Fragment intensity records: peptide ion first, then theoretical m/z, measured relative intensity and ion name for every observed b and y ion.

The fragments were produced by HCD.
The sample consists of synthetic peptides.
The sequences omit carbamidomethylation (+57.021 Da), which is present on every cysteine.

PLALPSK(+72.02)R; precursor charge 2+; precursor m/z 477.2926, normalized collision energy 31
(559.3198,999) [y4]
(743.4410,975) [y6]
(282.1812,781) [b3]
(211.1441,519) [b2]
(856.5251,257) [y7]
(175.1190,251) [y1]
(672.4039,251) [y5]
(395.2653,109) [b4]
(280.1635,53) [y4++]
(462.2671,39) [y3]
(375.2350,8) [y2]
(492.3181,3) [b5]
(336.7056,1) [y5++]

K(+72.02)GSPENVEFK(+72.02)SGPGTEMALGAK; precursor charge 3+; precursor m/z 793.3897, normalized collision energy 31
(1118.5510,999) [y12]
(974.4976,608) [y10]
(1060.4945,557) [b9]
(345.1768,553) [b3]
(147.1128,370) [y1]
(258.1448,357) [b2]
(784.3835,278) [b7]
(913.4261,260) [b8]
(1031.5190,240) [y11]
(719.3756,238) [y7]
(487.7524,233) [y10++]
(275.1714,203) [y3]
(388.2554,200) [y4]
(590.3331,183) [y6]
(286.1397,154) [b5++]
(685.3151,125) [b6]
(820.4233,122) [y8]
(659.8372,98) [y13++]
(218.1499,85) [y2]
(674.3250,76) [b11++]
(571.2722,60) [b5]
(392.6954,60) [b7++]
(459.2926,57) [y5]
(1594.7781,26) [y15]
(360.1915,14) [y7++]

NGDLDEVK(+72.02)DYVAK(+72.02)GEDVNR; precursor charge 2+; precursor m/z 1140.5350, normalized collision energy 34
(960.4745,999) [y8]
(1537.7493,776) [y12]
(1337.6332,667) [y11]
(1222.6062,610) [y10]
(689.3213,605) [y6]
(388.2303,545) [y3]
(175.1190,514) [y1]
(889.4374,499) [y7]
(287.0986,471) [b3]
(1059.5430,425) [y9]
(172.0717,345) [b2]
(503.2572,262) [y4]
(1636.8177,142) [y13]
(515.2096,137) [b5]
(289.1619,117) [y2]
(644.2522,103) [b6]
(400.1827,92) [b4]
(943.4367,91) [b8]
(743.3206,90) [b7]
(1880.8872,75) [y15]
(1765.8602,72) [y14]

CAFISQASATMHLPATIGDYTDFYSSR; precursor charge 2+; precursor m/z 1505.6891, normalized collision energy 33
(659.3148,999) [y5]
(1592.7228,865) [y14]
(1038.4528,568) [y8]
(1210.5011,341) [y10]
(175.1190,289) [y1]
(512.2463,154) [y4]
(1418.6333,128) [b26++]
(1305.5714,98) [b12]
(349.1830,75) [y3]
(262.1510,71) [y2]

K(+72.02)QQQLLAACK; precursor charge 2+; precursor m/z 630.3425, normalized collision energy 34
(329.1819,999) [b2]
(147.1128,615) [y1]
(457.2405,257) [b3]
(585.2991,226) [b4]
(698.3832,194) [b5]
(349.6952,52) [b5++]
(406.2372,45) [b6++]